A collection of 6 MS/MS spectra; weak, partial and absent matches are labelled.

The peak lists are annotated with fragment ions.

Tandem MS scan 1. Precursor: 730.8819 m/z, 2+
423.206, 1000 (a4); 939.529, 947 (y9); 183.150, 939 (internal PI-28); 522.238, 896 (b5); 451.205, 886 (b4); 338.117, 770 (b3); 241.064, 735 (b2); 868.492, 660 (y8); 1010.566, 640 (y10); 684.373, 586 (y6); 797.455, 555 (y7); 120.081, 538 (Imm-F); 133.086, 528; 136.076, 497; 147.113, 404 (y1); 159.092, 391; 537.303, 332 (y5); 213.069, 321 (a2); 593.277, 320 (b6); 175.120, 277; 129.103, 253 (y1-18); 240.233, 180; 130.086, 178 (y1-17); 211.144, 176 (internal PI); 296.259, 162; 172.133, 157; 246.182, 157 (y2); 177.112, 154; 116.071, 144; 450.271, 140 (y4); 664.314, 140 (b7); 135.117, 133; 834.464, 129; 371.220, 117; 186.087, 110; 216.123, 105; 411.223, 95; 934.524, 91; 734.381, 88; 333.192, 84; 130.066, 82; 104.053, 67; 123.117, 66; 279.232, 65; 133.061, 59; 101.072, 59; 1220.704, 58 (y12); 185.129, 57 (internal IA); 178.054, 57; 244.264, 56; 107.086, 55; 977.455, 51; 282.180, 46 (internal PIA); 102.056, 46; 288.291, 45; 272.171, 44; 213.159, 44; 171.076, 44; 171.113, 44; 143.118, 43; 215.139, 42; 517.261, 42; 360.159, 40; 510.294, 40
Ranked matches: {"C(pyrocam)PPIAAALFSGFVK": "75%", "another sequence or form": "25%"}
Measured neutral mass: 1459.749 Da

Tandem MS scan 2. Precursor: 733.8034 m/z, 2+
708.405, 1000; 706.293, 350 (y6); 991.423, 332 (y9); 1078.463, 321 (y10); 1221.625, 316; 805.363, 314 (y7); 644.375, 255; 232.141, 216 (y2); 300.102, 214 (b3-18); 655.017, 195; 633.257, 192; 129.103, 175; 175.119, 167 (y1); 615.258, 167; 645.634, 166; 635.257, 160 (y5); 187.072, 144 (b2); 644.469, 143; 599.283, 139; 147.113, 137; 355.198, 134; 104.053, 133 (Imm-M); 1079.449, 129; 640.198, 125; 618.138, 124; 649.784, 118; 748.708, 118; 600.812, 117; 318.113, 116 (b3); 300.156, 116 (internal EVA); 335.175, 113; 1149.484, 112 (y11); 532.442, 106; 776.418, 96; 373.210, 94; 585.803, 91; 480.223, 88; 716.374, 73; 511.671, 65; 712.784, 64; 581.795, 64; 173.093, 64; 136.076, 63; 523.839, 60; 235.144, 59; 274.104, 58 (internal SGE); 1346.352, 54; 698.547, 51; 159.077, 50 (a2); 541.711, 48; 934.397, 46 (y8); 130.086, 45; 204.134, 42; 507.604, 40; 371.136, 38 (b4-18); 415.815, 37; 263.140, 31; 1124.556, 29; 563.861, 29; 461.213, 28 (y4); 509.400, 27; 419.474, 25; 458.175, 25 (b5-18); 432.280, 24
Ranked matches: {"EGMASGEVAC(pam)NDGR": "90%"}
Modifications: propionamide on C10
Formula: C55H91N19O24S2
Share of listed intensity explained: 36%
Measured neutral mass: 1465.592 Da
Residues whose order the peaks leave open: E1-G2, N11-D12

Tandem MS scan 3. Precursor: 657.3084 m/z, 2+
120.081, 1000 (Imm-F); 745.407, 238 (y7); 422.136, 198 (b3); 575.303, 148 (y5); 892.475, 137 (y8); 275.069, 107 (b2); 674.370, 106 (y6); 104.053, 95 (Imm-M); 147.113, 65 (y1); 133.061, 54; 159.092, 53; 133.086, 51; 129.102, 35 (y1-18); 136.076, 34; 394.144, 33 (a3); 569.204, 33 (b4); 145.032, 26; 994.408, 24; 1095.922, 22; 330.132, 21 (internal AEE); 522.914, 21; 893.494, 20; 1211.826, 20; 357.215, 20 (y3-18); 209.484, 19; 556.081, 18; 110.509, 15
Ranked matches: {"(fo)-DMFFAVAEEVK": "90%"}
Modifications: formylation on the N-terminus
Formula: C60H88N12O19S
Share of listed intensity explained: 86%
Measured neutral mass: 1312.602 Da
Residues whose order the peaks leave open: D1-M2, A7-V10

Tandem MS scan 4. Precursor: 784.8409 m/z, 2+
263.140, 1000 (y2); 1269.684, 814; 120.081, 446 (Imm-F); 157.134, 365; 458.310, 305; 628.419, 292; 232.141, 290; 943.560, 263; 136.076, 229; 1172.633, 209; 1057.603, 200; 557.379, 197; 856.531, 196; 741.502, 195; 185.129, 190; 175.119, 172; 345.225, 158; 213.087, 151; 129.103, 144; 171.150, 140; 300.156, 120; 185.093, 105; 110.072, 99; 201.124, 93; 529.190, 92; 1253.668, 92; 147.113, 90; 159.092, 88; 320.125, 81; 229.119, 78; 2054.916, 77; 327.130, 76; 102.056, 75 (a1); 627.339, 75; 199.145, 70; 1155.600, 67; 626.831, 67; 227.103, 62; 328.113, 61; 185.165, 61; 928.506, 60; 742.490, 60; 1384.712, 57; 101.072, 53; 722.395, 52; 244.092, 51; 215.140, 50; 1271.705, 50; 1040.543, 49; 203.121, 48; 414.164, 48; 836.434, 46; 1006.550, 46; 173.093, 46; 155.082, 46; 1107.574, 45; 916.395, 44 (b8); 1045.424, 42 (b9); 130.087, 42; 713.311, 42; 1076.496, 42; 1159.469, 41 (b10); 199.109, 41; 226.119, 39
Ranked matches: {"EDGDKEELENFPF": "55%", "another sequence or form": "45%"}
Measured neutral mass: 1567.667 Da

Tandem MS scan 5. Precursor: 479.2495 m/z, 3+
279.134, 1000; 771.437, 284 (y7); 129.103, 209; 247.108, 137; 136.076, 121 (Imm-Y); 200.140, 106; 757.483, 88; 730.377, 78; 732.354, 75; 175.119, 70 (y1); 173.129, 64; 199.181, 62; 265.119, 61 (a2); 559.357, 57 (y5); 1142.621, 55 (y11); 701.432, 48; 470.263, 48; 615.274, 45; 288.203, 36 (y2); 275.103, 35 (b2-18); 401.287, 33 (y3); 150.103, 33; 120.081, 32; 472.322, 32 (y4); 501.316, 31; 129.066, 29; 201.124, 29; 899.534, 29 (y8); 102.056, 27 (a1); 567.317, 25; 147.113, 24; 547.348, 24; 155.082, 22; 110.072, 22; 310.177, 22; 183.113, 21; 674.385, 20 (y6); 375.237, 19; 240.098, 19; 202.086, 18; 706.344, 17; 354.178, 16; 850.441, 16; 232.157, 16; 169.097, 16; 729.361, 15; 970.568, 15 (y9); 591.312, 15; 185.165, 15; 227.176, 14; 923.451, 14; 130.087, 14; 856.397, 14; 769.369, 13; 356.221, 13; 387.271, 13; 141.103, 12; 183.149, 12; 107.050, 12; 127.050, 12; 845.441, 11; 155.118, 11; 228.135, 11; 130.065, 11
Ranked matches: {"EYGDAKPDSALLR isolated at M+1": "90%"}
Modifications: none
Formula: C62H99N17O22
Share of listed intensity explained: 25%
Measured neutral mass: 1434.727 Da (M+1 peak)
Residues whose order the peaks leave open: E1-Y2, G3-D4

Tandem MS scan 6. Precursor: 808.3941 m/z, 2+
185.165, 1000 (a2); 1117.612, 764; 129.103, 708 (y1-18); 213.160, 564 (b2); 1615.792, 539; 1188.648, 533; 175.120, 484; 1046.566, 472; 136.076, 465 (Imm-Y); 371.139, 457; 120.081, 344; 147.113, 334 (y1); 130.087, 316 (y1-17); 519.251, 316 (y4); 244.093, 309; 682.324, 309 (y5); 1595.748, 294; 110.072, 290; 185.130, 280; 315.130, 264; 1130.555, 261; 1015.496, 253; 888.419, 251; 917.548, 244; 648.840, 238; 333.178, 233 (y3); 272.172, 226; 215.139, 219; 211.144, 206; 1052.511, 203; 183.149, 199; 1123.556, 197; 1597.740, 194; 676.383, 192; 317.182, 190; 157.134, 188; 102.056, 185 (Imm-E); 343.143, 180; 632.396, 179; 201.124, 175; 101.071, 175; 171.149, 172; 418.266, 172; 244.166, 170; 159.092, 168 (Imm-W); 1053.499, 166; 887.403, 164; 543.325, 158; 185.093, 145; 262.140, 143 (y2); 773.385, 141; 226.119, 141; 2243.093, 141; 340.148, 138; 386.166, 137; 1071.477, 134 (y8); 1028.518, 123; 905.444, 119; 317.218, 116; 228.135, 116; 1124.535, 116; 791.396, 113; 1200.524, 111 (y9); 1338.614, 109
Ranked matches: {"VLTTEEM(ox)IYWADK isolated at M+1": "99%"}
Modifications: oxidation on M7
Formula: C73H111N15O24S
Share of listed intensity explained: 30%
Measured neutral mass: 1614.774 Da (M+1 peak)
Residues whose order the peaks leave open: V1-L2, E6-I8

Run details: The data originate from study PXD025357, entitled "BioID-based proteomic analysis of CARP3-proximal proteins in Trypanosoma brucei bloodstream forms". The sample analysed here came from Trypanosoma brucei. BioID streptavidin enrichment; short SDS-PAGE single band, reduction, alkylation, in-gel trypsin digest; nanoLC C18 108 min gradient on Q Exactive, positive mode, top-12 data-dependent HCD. The peptides come from proteins digested with trypsin. Instrument: Q Exactive. Processing: isotope clusters collapsed and converted to charge 1; other peaks left as measured.